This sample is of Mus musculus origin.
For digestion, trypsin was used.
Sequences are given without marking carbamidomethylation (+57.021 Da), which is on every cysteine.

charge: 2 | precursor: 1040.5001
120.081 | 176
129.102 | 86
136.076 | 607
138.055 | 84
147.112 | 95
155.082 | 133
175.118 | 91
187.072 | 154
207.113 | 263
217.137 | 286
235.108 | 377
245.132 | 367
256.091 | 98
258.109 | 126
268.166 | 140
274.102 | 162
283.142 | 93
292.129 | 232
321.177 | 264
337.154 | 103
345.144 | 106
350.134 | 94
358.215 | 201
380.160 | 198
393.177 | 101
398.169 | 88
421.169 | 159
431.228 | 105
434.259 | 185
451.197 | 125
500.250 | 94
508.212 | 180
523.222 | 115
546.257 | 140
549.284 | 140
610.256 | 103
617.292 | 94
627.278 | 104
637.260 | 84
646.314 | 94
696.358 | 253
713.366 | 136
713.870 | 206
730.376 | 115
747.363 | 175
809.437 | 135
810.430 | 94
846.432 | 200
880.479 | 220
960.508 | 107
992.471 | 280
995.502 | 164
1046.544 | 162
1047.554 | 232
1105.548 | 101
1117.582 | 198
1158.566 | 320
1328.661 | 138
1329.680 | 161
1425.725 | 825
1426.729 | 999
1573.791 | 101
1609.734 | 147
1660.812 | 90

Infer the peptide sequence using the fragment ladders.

In neutral form, the 2+ precursor at m/z 1040.5001 has a mass of 2078.986 Da.

For the y series, read from the C-terminus and start from water plus a proton (19.018):
y1 147.112: +128.094 = K
y3 321.177: +174.065 = tentatively S + S
y4 434.259: +113.082 = L/I
y5 549.284: +115.025 = D
y6 696.358: +147.074 = F
y7 809.437: +113.079 = L/I
y8 880.479: +71.042 = A
y9 995.502: +115.023 = D
y10 1158.566: +163.064 = Y
y12 1328.661: +170.095 = maybe A + V, or G + L/I; order not shown
y13 1425.725: +97.064 = P
Between the last y ion and the whole peptide (MH+): 654.27 = residues left unassigned

The b ladder begins at 1.007 (a proton) and is read from the N-terminus:
b2 235.108: +234.101 = maybe A + Y, or F + S, or H + P; order not shown
b3 292.129: +57.021 = G
b4 421.169: +129.040 = E

Between the cleavages of b 421.169 and y 1425.725, by the precursor mass: 234.11 = maybe A + Y, or F + S, or H + P; order not shown

These singly charged ions give only part of the sequence: {234.101}GE{234.11}P{170.095}YDALFDL{174.065}K. Each L may be isoleucine.

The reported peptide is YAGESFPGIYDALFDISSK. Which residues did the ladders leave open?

Gap 234.101 -> YA (234.100)
Gap 234.11 -> SF (234.100)
Gap 170.095 -> GI (170.106)
Gap 174.065 -> SS (174.064)
Its calculated mass is 2078.984 Da, and the precursor gives 2078.986.

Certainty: almost certain, 99%
Peak annotations:
| m/z | ion |
|---|---|
| 147.112 | y1 |
| 321.177 | y3 |
| 434.259 | y4 |
| 549.284 | y5 |
| 696.358 | y6 |
| 809.437 | y7 |
| 880.479 | y8 |
| 995.502 | y9 |
| 1158.566 | y10 |
| 1328.661 | y12 |
| 1425.725 | y13 |
| 713.366 | y13^2+ |
| 235.108 | b2 |
| 292.129 | b3 |
| 421.169 | b4 |
| 129.102 | y1-H2O |
| 637.260 | b6-H2O |
| 207.113 | a2 |
| 393.177 | a4 |
| 155.082 | PG internal |
| 187.072 | GE internal |
| 256.091 | GES-H2O internal |
| 258.109 | AGE internal |
| 268.166 | PGI internal |
| 274.102 | GES internal |
| 350.134 | YDA internal |
| 431.228 | PGIY internal |
| 546.257 | PGIYD internal |
| 617.292 | PGIYDA internal |
| 120.081 | immonium F |
| 136.076 | immonium Y |
| 713.870 | y13^2+ iso1 |
| 1426.729 | y13 iso1 |